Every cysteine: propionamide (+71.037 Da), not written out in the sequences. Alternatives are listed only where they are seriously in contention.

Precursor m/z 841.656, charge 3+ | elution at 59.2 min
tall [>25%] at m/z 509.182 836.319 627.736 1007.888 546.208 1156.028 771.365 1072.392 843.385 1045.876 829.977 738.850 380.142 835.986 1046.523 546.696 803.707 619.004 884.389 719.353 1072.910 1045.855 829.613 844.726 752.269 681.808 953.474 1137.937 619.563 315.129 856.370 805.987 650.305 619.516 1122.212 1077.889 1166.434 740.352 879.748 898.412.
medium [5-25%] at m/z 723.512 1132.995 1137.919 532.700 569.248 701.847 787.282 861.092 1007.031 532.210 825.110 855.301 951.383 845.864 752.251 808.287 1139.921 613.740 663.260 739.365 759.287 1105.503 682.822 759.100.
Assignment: (pyro)-QHMENEMAHYACDCWDAESK
Estimated probability: 0.90
Mods: cyclisation to pyroglutamate on the N-terminus
Molecular formula: C104H147N29O37S4
Matched intensity: 28%
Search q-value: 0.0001
Species: Homo sapiens
Observed mass: 2521.946 Da
Matched peaks: b3 380.14, b4 509.18, b9^2+ 546.21, b10^2+ 627.74, b11^2+ 663.26, b6 752.27, parent-17^3+ 835.99, parent-17^3+ 13C 836.32, y16^2+ 1007.89, y17^2+ 1072.39, y18^2+ 1137.94

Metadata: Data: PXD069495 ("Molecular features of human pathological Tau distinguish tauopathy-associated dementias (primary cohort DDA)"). The sample was prepared from Homo sapiens. Experimental condition: material: cerebral cortex; clinical group: Alzheimer disease; extract: sarkosyl-insoluble fraction. Digestion was done with trypsin. Instrument = timsTOF Pro.